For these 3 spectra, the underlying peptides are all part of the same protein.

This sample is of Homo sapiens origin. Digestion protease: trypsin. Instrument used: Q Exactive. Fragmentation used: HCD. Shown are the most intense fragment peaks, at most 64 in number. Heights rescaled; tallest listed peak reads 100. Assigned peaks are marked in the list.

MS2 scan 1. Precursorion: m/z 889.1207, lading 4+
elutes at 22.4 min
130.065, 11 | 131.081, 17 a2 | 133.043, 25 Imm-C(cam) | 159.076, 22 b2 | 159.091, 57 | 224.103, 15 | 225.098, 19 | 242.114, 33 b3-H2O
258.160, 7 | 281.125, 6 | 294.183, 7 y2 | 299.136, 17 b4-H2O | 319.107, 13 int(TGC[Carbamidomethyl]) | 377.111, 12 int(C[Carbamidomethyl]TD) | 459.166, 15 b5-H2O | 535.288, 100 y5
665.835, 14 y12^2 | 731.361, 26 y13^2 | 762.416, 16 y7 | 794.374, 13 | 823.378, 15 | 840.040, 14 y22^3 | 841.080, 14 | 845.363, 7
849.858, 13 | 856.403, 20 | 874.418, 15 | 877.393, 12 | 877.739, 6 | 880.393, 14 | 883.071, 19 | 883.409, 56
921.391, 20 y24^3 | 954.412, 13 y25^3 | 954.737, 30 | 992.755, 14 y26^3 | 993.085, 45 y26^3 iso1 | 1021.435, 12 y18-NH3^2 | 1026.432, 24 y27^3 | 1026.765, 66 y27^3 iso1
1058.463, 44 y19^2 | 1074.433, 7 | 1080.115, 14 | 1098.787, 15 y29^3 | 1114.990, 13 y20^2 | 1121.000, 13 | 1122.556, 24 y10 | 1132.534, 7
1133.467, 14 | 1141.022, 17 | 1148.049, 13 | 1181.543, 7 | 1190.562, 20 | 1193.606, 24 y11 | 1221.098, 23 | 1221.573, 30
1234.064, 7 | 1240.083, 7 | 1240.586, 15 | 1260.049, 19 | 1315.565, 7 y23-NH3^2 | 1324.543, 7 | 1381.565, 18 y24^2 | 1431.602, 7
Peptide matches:
1. GTTGC[Carbamidomethyl]TDVDEC[Carbamidomethyl]EIGAHNC[Carbamidomethyl]DMHASC[Carbamidomethyl]LNIPGSFK | confident, 99%

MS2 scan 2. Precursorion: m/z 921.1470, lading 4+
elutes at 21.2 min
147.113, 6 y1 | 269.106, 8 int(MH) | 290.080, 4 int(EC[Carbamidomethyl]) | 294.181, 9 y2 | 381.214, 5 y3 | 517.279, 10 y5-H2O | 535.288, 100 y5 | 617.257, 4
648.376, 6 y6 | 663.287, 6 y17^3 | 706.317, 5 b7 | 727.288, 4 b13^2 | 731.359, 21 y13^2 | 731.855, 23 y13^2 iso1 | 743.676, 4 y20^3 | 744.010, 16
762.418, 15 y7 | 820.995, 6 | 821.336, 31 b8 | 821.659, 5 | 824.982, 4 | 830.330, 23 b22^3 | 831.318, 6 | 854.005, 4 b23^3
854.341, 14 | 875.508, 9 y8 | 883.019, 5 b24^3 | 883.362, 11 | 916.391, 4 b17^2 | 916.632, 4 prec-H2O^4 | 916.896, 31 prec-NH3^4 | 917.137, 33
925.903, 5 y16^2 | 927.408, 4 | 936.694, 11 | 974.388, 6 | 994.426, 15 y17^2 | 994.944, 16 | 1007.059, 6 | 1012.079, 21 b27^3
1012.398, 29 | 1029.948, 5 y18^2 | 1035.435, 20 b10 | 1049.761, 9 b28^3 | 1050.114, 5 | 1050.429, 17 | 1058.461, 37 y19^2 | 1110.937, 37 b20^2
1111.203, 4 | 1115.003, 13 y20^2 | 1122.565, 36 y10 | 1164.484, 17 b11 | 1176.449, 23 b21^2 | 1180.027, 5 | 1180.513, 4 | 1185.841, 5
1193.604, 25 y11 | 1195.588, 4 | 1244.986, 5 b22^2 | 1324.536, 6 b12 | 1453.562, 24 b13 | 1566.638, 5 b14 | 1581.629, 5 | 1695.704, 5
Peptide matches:
1. KGTTGC[Carbamidomethyl]TDVDEC[Carbamidomethyl]EIGAHNC[Carbamidomethyl]DMHASC[Carbamidomethyl]LNIPGSFK | confident, 99%

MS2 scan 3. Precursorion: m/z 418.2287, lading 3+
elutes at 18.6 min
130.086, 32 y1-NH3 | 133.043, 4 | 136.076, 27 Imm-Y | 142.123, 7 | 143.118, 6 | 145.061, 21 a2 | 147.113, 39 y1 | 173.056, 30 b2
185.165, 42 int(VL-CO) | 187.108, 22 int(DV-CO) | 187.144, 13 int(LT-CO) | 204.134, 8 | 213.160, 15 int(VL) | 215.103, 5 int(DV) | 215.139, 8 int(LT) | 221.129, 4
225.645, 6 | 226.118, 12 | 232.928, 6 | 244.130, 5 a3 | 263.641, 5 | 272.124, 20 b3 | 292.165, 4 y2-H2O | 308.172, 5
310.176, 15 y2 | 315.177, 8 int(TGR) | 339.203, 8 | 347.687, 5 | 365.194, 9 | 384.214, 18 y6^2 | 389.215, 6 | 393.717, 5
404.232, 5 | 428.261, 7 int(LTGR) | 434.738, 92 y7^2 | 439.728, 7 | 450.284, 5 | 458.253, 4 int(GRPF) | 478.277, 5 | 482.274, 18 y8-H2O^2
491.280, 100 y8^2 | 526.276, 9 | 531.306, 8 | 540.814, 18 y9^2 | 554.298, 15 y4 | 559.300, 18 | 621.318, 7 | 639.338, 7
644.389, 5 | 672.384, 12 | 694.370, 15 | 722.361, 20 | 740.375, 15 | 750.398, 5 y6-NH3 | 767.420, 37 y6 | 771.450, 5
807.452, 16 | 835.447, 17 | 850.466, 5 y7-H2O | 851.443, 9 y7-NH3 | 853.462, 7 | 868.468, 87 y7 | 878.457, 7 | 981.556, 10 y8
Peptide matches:
1. GDVLTGRPFYK | confident, 99%
Further peaks fit a co-eluting peptide: GLHGIC[Carbamidomethyl]M[Oxidation]TFLHNAGK, charge 4, m/z 418.71; its peaks: y2 204.134, b3 308.172, b4 365.194, y4 389.215, b5 478.277, y5 526.276

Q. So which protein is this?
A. Fibrillin-2 (FBN2, P35556).